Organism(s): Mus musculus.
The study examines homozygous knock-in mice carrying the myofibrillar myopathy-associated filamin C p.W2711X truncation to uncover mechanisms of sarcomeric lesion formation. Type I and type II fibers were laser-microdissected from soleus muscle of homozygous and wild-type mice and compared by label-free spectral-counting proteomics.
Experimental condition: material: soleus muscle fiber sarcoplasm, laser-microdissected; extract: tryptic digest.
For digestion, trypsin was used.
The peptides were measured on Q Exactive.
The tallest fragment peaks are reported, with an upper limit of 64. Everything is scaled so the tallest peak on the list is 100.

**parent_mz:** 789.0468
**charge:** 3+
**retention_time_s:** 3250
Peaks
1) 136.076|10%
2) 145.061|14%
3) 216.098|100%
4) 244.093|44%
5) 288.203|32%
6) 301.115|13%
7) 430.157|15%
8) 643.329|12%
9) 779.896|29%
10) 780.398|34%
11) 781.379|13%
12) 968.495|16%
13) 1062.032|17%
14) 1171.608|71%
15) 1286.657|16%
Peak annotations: imm. Y = 136.076, a1 = 145.061, a2 = 216.098, b2 = 244.093, b3 = 301.115, b4 = 430.157, y11++ = 643.329, y14++ = 779.896, y14++ 13C = 780.398, y17++ = 968.495, y10 = 1171.608
Putative IDs:
* [Carbamidomethyl]-DAGEYTITATNPFGTKEEHVK, probability 40%
Precursor neutral mass: 2364.119 Da